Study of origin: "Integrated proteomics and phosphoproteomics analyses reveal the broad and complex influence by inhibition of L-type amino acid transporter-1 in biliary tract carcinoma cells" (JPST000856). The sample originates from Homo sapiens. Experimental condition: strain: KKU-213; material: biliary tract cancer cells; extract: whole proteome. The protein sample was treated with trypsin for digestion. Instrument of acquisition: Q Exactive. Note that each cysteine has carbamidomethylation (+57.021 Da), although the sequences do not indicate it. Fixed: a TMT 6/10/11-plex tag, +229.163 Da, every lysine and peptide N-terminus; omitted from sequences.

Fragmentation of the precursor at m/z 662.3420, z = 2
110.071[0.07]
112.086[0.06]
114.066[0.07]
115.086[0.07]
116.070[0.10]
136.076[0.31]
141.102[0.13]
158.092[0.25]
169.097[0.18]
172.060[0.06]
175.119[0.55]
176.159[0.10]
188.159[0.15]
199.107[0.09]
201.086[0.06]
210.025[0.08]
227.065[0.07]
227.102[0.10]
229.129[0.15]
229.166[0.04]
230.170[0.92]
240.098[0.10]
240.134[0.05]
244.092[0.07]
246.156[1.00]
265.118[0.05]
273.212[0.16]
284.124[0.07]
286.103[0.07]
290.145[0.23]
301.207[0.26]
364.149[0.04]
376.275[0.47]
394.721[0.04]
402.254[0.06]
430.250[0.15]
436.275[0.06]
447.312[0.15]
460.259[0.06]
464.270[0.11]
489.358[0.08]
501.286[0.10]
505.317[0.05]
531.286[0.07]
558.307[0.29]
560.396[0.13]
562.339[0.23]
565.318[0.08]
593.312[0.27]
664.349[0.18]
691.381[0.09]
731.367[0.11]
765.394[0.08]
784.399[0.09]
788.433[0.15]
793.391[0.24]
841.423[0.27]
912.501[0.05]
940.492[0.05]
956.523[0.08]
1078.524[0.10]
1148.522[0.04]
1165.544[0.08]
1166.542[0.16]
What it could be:
#1 AYEAELGDAR (confident, 99%)
Calculated monoisotopic mass: 1322.6669 Da; Backbone bonds with an ion: 7 of 9; From protein: Prelamin-A/C (LMNA, P02545); Position in protein: 80-89; Termini: one end was not made by the enzyme; Residues the ladder does not order: L6-D8
Peaks accounted for: 112.09 Imm-R-NH3, 136.08 Imm-Y, 158.09 y1-NH3, 175.12 y1, 229.13 y2-NH3, 230.17 intact tag, 244.09 int(GDA), 246.16 y2, 273.21 a1, 301.21 b1, 364.15 int(YEA), 436.28 a2, 464.27 b2, 531.29 y5, 565.32 a3, 593.31 b3, 664.35 b4, 731.37 y7, 765.39 a5, 793.39 b5, 1078.52 b8